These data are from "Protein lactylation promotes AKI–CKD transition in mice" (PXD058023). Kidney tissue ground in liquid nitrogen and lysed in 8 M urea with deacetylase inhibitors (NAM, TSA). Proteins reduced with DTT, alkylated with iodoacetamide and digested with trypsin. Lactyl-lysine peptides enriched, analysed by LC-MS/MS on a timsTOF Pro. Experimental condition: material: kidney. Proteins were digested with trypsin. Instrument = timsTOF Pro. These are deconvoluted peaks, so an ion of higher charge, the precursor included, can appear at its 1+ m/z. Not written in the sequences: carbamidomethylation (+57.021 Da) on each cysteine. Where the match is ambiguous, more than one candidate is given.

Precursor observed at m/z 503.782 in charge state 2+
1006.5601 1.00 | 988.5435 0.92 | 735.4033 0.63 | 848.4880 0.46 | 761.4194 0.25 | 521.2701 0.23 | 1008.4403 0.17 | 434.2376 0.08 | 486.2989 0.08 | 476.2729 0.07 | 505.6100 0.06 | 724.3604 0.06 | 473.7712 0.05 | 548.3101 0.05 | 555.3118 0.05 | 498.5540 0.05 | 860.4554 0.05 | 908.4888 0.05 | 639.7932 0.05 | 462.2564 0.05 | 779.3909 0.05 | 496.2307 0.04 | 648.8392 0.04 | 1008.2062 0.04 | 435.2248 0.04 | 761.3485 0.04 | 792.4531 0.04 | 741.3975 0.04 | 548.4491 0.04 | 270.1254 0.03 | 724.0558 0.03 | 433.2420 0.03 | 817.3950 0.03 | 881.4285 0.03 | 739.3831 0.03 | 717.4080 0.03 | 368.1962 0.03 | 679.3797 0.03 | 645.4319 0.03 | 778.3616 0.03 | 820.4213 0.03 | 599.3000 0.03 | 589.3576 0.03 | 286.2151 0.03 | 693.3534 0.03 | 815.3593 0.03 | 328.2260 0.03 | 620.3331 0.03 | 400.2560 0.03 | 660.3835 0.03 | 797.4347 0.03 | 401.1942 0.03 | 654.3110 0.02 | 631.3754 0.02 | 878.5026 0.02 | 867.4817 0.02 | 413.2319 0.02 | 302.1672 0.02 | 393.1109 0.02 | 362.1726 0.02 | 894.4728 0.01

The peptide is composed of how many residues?
Peptide length = 8 residues.

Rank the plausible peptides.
{"GTLK[+86.0368]SWTK": "very likely"}

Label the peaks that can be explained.
y3 = 434.24; y4 = 521.27; y5 = 735.40; y6 = 848.49; b4 = 486.30; b7 = 860.46; b5-H2O = 555.31; b6-H2O = 741.40; prec = 1006.56

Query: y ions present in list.
y3, y4, y5 and y6.